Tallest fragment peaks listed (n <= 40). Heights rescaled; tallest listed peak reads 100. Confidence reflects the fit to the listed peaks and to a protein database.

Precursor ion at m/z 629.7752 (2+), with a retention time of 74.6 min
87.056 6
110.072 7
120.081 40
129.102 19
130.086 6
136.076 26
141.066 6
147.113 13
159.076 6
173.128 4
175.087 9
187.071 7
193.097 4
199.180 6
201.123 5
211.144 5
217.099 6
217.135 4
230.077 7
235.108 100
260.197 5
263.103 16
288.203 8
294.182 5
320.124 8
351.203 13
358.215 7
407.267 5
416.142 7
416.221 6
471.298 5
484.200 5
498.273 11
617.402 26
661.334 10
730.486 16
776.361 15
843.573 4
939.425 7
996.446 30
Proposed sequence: DFGYDYFGFK
Est. probability: 99%
PTMs: none
Elemental formula: C63H75N11O17
Precursor mass error: +1.3 ppm
Cleavages seen: 8 of 9
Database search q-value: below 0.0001
Order not shown by the fragments: D1-F2
Fragment annotation:
147.113 y1
294.182 y2
351.203 y3
498.273 y4
661.334 y5
776.361 y6
939.425 y7
996.446 y8
263.103 b2
320.124 b3
129.102 y1-H2O
130.086 y1-NH3
235.108 a2
120.081 imm. F
136.076 imm. Y

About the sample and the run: Species of origin: Maribacter sp. MAR_2009_72. Sample details: strain: MAR_2009_72 (DSM 29384); material: cells; medium: HaHa_100V with 0.3 g/L casamino acids; treatment: galactose; dose: 2 g/L; time: harvest at OD600 0.25. Proteolysis: trypsin. Setup: Q Exactive HF, HCD.